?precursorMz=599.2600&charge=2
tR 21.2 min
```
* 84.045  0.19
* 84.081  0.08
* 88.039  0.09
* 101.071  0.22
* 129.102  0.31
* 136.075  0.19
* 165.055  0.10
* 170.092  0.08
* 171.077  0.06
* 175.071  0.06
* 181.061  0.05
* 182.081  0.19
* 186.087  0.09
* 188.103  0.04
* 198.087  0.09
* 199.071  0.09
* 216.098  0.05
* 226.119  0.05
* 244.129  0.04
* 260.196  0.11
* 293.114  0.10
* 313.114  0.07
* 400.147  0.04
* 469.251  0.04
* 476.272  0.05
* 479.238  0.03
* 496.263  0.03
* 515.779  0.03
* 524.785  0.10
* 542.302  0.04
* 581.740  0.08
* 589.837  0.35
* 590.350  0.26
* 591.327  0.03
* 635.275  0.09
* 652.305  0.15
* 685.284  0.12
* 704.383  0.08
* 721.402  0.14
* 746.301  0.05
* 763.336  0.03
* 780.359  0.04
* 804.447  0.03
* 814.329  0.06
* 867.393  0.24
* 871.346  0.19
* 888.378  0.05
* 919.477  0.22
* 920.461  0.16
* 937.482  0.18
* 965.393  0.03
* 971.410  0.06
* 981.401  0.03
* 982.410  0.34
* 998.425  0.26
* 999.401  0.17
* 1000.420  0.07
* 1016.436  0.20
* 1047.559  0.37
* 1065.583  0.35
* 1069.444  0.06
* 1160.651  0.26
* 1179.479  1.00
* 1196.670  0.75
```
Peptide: QSDSQREGQY [0.99]
Elemental formula: C47H72N16O21 | Calculated mass: 1196.5058 Da | Precursor mass error: -0.3 ppm | Explained intensity: 37% | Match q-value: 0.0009 | Protein match: Neuropilin-2 (NRP2, O60462) | Protein positions: 690-699 | Protein's organism: Homo sapiens | Measured neutral mass: 1196.505 Da | Order taken from the database: R6-G8
Peak identities:
  182.081 y1+
  652.305 y5+
  780.359 y6+
  867.393 y7+
  982.410 y8+
  1069.444 y9+
  216.098 b2+
  888.378 b8+
  1016.436 b9+
  293.114 y2-NH3+
  635.275 y5-NH3+
  763.336 y6-NH3+
  965.393 y8-NH3+
  198.087 b2-H2O+
  199.071 b2-NH3+
  313.114 b3-H2O+
  400.147 b4-H2O+
  685.284 b6-NH3+
  814.329 b7-NH3+
  871.346 b8-NH3+
  998.425 b9-H2O+
  999.401 b9-NH3+
  101.071 a1+
  188.103 a2+
  84.045 immonium E-H2O
  88.039 immonium D
  136.075 immonium Y
Probably mixed in: QPRNPKTDKL (2+), giving b2+ 226.119, y2+ 260.196, y4+ 476.272, b4+ 496.263, b8+ 937.482, b9+ 1065.583

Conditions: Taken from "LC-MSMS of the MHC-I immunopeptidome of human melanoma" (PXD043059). Species sampled: Homo sapiens. Sample conditions: extract: MHC class I immunoprecipitated peptides. The peptides went into the measurement without being digested by a protease. MS used: orbitrap.